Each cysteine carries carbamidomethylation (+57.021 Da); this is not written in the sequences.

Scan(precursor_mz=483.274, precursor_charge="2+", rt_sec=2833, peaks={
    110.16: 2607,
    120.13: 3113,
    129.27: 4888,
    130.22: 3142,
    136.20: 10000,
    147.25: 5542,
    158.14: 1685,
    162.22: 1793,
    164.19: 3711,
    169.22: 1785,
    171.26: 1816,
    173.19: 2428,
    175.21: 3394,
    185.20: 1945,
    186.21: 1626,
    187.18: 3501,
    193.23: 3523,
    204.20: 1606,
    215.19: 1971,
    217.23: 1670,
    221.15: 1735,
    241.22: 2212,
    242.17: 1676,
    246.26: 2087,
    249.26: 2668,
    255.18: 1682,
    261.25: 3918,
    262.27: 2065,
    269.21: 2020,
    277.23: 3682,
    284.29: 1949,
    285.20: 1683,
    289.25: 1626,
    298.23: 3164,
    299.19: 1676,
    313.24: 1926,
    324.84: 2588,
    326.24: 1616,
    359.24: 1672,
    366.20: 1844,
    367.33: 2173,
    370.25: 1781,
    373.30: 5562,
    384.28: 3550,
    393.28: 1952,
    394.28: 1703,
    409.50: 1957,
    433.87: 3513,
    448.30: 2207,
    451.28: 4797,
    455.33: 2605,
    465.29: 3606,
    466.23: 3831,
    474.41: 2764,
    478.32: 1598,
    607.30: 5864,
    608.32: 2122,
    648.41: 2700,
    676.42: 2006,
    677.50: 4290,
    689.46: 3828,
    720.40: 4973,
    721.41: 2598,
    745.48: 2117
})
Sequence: [+26.0157]-HIASGDLVK
How sure: 75%
Measured neutral mass: 964.533 Da
Labelled peaks: 147.25 = y1+, 246.26 = y2+, 359.24 = y3+, 689.46 = y7+, 164.19 = b1+, 277.23 = b2+, 607.30 = b6+, 720.40 = b7+, 129.27 = y1-H2O+, 136.20 = a1+, 249.26 = a2+, 110.16 = imm H, 608.32 = b6+ isotope, 721.41 = b7+ isotope

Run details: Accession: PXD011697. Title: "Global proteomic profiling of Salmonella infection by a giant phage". Recorded for this sample: organism: Salmonella enterica serovar Typhimurium; material: cells; medium: M9CA medium with glucose. The digest was prepared with trypsin. What were the spectra measured on? Orbitrap Fusion Lumos. Fragment tolerance: 0.5 m/z.